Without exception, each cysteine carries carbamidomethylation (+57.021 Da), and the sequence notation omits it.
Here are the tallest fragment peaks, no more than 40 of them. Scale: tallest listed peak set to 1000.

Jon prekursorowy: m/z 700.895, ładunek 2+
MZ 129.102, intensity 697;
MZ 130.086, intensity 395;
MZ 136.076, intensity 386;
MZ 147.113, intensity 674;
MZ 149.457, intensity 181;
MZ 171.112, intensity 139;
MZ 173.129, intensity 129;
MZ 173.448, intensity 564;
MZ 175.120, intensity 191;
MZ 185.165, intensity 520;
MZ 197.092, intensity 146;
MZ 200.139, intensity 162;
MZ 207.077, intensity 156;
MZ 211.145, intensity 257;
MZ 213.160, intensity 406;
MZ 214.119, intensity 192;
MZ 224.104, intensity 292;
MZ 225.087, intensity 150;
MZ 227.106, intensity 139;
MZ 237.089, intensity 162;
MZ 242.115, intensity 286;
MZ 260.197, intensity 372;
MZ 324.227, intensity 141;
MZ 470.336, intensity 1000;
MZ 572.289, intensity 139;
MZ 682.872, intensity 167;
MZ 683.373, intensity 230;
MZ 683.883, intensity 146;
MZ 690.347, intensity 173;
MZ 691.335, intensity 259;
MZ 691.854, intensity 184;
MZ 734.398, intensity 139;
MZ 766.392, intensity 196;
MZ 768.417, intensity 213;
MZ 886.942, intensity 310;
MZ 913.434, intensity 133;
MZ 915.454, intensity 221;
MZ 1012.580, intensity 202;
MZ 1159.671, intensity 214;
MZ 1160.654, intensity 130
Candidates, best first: unknown
Precursor neutral mass: 1399.775 Da

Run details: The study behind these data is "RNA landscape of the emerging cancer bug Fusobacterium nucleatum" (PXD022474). Source species: Fusobacterium nucleatum subsp. nucleatum ATCC 23726. Experimental condition: strain: ATCC 23726. For digestion, trypsin was used. Instrument: Orbitrap Fusion; fragmentation: HCD.